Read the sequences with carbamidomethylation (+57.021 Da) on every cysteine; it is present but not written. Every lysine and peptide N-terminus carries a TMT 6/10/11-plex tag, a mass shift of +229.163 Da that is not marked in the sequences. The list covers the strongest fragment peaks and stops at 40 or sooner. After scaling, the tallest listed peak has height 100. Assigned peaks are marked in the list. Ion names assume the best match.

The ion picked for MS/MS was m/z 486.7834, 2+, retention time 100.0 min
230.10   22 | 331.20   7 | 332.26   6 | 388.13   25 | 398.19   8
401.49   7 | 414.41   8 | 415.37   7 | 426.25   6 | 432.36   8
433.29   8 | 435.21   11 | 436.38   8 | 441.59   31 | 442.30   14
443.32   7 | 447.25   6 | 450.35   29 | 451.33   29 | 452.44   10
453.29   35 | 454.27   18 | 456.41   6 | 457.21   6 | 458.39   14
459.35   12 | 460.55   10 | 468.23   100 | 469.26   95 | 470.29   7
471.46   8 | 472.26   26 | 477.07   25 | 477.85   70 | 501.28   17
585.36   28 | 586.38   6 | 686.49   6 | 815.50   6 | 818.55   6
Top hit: not identified

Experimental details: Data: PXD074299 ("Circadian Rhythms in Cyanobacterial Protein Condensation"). The biological source of the sample is Synechococcus elongatus PCC 7942 = FACHB-805. Recorded for this sample: strain: PCC 7942; time: dusk; extract: insoluble pellet fraction. Proteins were subjected to digestion with trypsin. For these measurements the instrument was Orbitrap Fusion Lumos and fragmentation was done by CID. Fragment m/z values are accurate only to about 0.5.